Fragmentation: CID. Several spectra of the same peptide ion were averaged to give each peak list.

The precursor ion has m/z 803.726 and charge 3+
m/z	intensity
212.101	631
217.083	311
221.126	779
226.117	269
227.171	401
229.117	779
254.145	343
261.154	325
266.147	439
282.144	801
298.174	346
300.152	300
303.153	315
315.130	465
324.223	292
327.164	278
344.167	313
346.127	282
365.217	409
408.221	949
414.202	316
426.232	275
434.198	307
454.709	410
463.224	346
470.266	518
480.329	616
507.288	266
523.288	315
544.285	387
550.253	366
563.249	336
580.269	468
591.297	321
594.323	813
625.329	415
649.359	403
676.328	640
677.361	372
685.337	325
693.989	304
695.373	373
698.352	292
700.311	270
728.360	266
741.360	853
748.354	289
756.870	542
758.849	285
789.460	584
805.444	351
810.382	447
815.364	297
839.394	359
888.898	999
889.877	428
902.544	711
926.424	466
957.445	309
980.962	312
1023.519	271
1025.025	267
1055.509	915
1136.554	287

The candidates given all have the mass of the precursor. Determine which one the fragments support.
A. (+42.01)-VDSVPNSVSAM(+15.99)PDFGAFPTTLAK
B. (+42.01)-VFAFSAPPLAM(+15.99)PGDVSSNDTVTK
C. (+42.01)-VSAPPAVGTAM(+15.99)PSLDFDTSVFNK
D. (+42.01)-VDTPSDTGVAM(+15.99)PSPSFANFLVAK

The peptide is (+42.01)-VSAPPAVGTAM(+15.99)PSLDFDTSVFNK (C).

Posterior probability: 99%
Peak identities: [(229.117, "b2"), (254.145, "y4^2"), (261.154, "y2"), (266.147, "internal APP"), (282.144, "b3-18"), (298.174, "internal PSL"), (300.152, "b3"), (365.217, "internal PPAV"), (408.221, "y3"), (426.232, "internal PAVGT"), (507.288, "y4"), (523.288, "internal PPAVGT"), (594.323, "y5"), (676.328, "y12-18^2"), (677.361, "y6-18"), (685.337, "y12^2"), (695.373, "y6"), (758.849, "y13^2"), (810.382, "y7"), (957.445, "y8"), (1023.519, "y20-64^2"), (1055.509, "y20^2")]